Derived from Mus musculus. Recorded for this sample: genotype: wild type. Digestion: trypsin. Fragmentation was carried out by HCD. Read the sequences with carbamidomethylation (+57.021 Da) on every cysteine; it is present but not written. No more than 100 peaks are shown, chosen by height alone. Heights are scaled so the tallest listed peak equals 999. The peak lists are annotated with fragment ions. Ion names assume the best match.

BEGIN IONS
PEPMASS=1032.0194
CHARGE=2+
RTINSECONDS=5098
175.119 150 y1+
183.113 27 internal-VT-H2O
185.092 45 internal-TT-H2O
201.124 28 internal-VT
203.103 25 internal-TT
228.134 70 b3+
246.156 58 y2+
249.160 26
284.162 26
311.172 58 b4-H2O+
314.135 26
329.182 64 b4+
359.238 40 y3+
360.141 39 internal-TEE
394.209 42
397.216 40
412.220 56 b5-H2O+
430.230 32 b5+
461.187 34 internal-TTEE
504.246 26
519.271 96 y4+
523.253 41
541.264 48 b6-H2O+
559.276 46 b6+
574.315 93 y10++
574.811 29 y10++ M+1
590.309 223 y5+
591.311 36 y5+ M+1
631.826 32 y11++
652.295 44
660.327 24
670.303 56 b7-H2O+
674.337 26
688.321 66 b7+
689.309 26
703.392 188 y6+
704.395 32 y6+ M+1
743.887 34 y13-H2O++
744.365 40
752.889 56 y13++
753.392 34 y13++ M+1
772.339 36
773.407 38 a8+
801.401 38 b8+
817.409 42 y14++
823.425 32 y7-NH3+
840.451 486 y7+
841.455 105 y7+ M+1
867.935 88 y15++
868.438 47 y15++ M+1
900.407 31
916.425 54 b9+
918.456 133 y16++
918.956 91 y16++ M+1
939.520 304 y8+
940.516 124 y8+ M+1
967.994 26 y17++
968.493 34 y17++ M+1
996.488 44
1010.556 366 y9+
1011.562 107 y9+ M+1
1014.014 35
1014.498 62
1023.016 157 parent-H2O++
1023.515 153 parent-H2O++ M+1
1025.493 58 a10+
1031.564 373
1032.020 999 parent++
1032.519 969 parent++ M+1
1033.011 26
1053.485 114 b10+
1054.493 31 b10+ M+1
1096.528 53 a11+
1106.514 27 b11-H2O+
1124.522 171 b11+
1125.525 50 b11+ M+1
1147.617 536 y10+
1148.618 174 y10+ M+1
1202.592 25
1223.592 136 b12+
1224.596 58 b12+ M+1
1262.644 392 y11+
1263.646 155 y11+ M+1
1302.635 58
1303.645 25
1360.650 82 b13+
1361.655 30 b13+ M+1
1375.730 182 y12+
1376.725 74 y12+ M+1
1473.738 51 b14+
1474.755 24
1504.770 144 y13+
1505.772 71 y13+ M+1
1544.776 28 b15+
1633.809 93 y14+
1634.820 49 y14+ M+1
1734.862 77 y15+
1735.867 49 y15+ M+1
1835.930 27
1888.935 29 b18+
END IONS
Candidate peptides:
#1 AGVTTEEIDHAVHLACIAR [almost certain]
Modifications: only the fixed ones; Precursor mass error: -1.1 ppm; Matched intensity: 89%; Taxon: Mus musculus; Measured neutral mass: 2062.024 Da; Order not shown by the fragments: A1-G2